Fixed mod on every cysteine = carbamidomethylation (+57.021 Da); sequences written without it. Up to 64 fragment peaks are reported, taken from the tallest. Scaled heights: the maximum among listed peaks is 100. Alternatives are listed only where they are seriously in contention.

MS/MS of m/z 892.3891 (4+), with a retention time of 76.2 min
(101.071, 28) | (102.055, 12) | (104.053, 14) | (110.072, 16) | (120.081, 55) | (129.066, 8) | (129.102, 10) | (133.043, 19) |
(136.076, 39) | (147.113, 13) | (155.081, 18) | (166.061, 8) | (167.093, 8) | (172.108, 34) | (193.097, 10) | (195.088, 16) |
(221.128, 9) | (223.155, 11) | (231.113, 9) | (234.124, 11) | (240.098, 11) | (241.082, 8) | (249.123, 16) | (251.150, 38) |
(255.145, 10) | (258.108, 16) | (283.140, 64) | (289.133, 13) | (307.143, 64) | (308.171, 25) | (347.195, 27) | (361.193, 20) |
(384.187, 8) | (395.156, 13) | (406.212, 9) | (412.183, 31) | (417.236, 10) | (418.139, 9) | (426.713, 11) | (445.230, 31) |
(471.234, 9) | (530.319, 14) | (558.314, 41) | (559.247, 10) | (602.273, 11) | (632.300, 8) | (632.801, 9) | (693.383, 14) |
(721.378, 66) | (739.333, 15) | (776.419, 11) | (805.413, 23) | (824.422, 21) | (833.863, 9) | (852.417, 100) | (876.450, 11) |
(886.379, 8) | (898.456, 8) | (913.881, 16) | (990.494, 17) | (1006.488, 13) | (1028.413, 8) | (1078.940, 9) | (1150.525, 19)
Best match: LHGHLYMPGQEFTNDCEQCVCNAGRWVCK, probability 99%
PTMs: only the fixed ones
Mass error: +1.9 ppm
Share of listed intensity explained: 85%
Backbone bonds with an ion: 19 of 28
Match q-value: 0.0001
Source protein: Mucin-2 (Muc2, Q80Z19)
Location: 353-381
Observed mass: 3565.527 Da
Order not shown by the fragments: L1-H2, P8-G9, Q10-E11, N14-D15, E17-V20, G24-W26
Ion assignments:
147.113,y1 +K
307.143,y2 +C
406.212,y3 +V
805.413,y6 +GRW
876.450,y7 +A
990.494,y8 +N
1150.525,y9 +C
833.863,y13++
913.881,y14++ +C
1028.413,y16++ +ND
1078.940,y17++ +T
251.150,b2 +LH
308.171,b3 +G
445.230,b4 +H
558.314,b5 +L
721.378,b6 +Y
361.193,b6++
852.417,b7 +M
426.713,b7++
1006.488,b9 +PG
632.300,b11++ +QE
129.102,y1-H2O
289.133,y2-H2O
223.155,a2
417.236,a4
530.319,a5
693.383,a6
824.422,a7
129.066,internal-AG
155.081,internal-PG
167.093,internal-HG-CO
195.088,internal-HG
221.128,internal-FT-CO
231.113,internal-FT-H2O
240.098,internal-QE-H2O
249.123,internal-FT
258.108,internal-QE
283.140,internal-PGQ
412.183,internal-PGQE
418.139,internal-CEQ
471.234,internal-GHLY
559.247,internal-PGQEF
101.071,imm. Q
102.055,imm. E
104.053,imm. M
110.072,imm. H
120.081,imm. F
133.043,imm. C(cam)
136.076,imm. Y
632.801,b11++ isotope

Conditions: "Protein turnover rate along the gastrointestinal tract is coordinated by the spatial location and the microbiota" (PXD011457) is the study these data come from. The sample material stems from Mus musculus. Sample details: fraction: SAX fraction pH 3. Proteins were cut into peptides with trypsin. Method used for fragmentation: HCD.